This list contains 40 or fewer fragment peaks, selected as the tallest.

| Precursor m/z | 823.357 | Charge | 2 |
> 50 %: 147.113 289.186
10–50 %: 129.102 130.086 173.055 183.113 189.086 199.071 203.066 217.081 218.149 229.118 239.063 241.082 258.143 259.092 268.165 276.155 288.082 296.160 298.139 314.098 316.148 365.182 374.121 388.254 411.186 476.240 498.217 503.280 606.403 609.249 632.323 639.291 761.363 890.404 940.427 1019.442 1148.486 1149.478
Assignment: (pyro)-QALDSEEEEEDVAAK, 99%
Monoisotopic mass: 1644.7003 Da | Species: Homo sapiens | Observed mass: 1644.699 Da | Order not fixed by the main ion series: Q1-L3
Interpreted peaks:
ion	m/z
y_1-H2O	129.10
y_1-NH3	130.09
y_1	147.11
internal-SE-CO	189.09
internal-SE-H2O	199.07
internal-DS	203.07
internal-SE	217.08
y_2	218.15
internal-LD	229.12
internal-EE-H2O	241.08
internal-EE	259.09
a_3	268.17
y_3	289.19
b_3	296.16
internal-LDS-H2O	298.14
internal-LDS	316.15
internal-EED	374.12
y_4	388.25
b_4	411.19
b_5	498.22
y_5	503.28
b_6-H2O	609.25
y_6	632.32
y_7	761.36
y_8	890.40
y_9	1019.44
y_10	1148.49

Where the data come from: The sample originates from Homo sapiens. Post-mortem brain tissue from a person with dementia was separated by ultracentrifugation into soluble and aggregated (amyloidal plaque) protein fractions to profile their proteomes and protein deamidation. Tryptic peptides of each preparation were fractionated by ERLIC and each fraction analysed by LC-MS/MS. Recorded for this sample: run type: fraction series; material: post-mortem brain tissue; clinical group: dementia; fraction: ERLIC fraction 24. Proteolysis: trypsin. Which fragmentation method? HCD.